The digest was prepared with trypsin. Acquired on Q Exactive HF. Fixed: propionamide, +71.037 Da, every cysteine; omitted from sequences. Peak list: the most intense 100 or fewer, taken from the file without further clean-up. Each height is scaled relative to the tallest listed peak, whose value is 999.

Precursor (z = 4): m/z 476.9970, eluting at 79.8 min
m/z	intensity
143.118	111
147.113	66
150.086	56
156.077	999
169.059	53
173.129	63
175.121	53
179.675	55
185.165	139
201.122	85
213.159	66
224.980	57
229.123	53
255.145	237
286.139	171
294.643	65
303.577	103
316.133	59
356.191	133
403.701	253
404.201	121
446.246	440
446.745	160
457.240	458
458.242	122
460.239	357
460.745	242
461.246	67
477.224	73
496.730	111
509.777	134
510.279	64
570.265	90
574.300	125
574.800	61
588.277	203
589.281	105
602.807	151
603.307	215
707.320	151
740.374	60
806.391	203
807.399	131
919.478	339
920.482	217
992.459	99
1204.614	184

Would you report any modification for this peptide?
Nope.

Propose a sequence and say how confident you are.
1. VIHDHFGIVEGLMTTVH (confidence 99%)

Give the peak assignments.
y1+ = 156.077, y4+ = 457.240, b8++ = 460.239, b8+ = 919.478, b7++ = 403.701, b8++ 13C = 460.745, y2+ = 255.145, b8+ 13C = 920.482, b11++ 13C = 603.307, y5+ = 588.277, b7+ = 806.391, b11+ = 1204.614, VEG internal = 286.139, b11++ = 602.807, a2+ = 185.165, b9++ = 509.777, y3+ = 356.191, b7+ 13C = 807.399, b10++ = 574.300, y4+ 13C = 458.242, b7++ 13C = 404.201, y5+ 13C = 589.281, y5-H2O+ = 570.265, TV internal = 201.122, b8++ 13C2 = 461.246, b2+ = 213.159, y5++ = 294.643, b9++ 13C = 510.279, TV-CO internal = 173.129, b10++ 13C = 574.800, y7-H2O+ = 740.374, y4++ = 229.123

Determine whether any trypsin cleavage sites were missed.
Zero.

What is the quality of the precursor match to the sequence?
Error -1.3 ppm vs. calculated m/z 476.9976.

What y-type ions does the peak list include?
y1, y2, y3, y4 and y5.

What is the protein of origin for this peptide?
Glyceraldehyde-3-phosphate dehydrogenase (GAPDH, P10096), residues 161 to 177; number of other genes with the same peptide: 1.